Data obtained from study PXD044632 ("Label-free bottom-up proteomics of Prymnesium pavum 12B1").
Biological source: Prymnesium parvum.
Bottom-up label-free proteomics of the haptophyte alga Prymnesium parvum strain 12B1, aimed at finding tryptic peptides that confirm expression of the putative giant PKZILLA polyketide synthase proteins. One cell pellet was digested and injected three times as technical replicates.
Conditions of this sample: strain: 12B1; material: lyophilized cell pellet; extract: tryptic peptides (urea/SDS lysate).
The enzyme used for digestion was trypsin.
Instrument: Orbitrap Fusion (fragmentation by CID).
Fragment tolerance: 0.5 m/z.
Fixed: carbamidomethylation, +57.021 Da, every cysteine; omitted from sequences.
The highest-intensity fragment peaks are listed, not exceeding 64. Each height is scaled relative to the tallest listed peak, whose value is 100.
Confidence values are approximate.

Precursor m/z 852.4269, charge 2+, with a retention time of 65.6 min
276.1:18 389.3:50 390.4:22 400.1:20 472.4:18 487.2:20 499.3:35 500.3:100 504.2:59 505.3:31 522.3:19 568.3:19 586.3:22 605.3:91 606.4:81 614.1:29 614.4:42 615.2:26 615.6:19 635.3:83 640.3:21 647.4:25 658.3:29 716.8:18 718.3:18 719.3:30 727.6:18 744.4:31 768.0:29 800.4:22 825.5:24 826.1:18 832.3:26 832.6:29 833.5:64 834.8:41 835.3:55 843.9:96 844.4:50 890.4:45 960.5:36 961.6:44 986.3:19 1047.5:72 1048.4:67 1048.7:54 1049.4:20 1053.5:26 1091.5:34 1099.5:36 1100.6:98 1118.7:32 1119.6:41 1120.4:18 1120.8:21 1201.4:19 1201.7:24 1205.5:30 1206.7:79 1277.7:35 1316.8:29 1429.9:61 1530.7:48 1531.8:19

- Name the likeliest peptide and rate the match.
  {"AVAADASASQNITDITR": "99%"}

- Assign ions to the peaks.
  y2 276.1, y3 389.3, a5 400.1, y4-NH3 487.2, b6 499.3, y4 504.2, b7-H2O 568.3, b7 586.3, y5 605.3, y6 718.3, b9 744.4, y7 832.6, y8 960.5, b11 986.3, y9 1047.5, b12 1099.5, y10 1118.7, y11 1205.5

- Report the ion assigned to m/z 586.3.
  For m/z 586.3, the assignment is b7: the first 7 residues (AVAADAS), charge 1+.

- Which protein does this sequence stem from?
  Uncharacterized protein (AB1Y20_008135, A0AB34IW05), residues 36 to 52.

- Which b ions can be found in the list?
  b6, b7, b9, b11 and b12.

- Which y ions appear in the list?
  y2, y3, y4, y5, y6, y7, y8, y9, y10 and y11.